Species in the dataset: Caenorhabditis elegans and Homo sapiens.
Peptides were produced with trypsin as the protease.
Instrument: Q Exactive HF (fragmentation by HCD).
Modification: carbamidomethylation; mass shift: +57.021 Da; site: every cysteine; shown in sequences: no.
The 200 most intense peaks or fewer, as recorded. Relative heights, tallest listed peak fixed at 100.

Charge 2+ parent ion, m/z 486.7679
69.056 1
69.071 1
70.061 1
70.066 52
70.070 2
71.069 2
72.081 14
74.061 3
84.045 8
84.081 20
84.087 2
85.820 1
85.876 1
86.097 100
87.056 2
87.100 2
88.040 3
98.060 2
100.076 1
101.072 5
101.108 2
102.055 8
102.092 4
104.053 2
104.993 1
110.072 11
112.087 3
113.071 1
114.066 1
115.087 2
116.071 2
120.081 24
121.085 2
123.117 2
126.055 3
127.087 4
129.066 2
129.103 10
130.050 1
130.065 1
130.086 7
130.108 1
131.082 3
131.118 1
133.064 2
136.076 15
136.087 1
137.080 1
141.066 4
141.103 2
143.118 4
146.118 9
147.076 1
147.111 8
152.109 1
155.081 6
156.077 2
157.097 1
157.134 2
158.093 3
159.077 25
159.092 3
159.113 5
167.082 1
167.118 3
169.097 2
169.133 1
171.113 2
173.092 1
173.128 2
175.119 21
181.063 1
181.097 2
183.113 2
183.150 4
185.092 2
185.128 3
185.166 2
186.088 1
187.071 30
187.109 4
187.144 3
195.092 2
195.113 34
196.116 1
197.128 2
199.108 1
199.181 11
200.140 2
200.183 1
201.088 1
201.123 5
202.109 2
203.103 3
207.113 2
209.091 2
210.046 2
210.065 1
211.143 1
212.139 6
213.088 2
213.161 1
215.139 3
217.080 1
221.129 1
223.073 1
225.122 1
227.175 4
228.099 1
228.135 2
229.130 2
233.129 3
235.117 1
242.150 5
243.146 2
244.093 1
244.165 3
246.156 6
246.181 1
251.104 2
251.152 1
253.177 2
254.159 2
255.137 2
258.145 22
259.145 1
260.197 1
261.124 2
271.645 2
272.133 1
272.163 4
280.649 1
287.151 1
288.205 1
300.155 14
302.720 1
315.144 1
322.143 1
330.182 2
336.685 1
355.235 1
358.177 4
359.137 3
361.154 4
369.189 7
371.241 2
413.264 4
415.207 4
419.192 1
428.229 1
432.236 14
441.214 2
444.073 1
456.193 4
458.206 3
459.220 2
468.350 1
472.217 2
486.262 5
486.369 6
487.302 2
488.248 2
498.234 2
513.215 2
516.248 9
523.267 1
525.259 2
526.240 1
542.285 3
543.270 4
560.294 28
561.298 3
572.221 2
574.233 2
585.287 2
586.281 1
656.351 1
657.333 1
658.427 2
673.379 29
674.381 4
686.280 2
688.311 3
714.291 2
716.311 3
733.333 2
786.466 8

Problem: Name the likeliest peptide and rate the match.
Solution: DALLQWAR
Certainty: near certain

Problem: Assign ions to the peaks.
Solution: 175.119 is y1, 246.156 is y2, 432.236 is y3, 560.294 is y4, 280.649 is y4^2, 673.379 is y5, 786.466 is y6, 187.071 is b2, 300.155 is b3, 158.093 is y1-NH3, 229.130 is y2-NH3, 415.207 is y3-NH3, 542.285 is y4-H2O, 543.270 is y4-NH3, 656.351 is y5-NH3, 88.040 is a1, 159.077 is a2, 272.163 is a3, 355.235 is int LLQ, 428.229 is int LQW, 84.045 is immonium Q-NH3, 86.097 is immonium L/I, 101.072 is immonium Q, 112.087 is immonium R-NH3, 159.092 is immonium W, 87.100 is immonium L/I+i, 561.298 is y4+i, 674.381 is y5+i